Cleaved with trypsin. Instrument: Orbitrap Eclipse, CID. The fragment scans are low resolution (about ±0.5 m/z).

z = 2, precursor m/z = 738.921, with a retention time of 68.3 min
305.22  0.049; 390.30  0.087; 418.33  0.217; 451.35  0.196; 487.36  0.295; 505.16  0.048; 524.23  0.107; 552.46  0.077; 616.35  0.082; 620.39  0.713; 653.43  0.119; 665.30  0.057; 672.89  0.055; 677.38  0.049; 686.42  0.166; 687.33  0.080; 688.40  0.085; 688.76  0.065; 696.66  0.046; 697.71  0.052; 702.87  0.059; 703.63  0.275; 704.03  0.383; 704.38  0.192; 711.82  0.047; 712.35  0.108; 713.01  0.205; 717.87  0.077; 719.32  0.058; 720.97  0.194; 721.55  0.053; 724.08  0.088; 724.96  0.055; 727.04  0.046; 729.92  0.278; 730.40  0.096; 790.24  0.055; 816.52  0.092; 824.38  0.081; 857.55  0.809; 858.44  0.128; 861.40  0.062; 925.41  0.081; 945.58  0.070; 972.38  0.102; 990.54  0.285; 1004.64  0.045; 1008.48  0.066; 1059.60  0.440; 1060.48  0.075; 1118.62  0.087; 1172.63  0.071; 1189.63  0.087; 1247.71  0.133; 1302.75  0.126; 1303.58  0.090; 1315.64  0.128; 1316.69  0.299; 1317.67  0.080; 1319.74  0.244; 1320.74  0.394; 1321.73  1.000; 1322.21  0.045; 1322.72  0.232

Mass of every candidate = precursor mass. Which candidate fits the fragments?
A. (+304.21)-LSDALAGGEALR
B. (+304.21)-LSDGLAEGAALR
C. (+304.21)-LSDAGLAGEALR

Selected: B, (+304.21)-LSDGLAEGAALR. Matching b and y ions: 10 for A, 16 for B and 12 for C.

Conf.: confident
Interpreted peaks: a1 (390.30); b1 (418.33); y5 or b2-H2O (487.36); y6 (616.35); b3 (620.39); b4 (677.38); p-H2O²⁺ (729.92); y9 (857.55); y9+i (858.44); b6 (861.40); b7 (990.54); y11 (1059.60); y11+i (1060.48); b9 (1118.62); b10-NH3 (1172.63); b10 (1189.63); b11 (1302.75); b11+i (1303.58)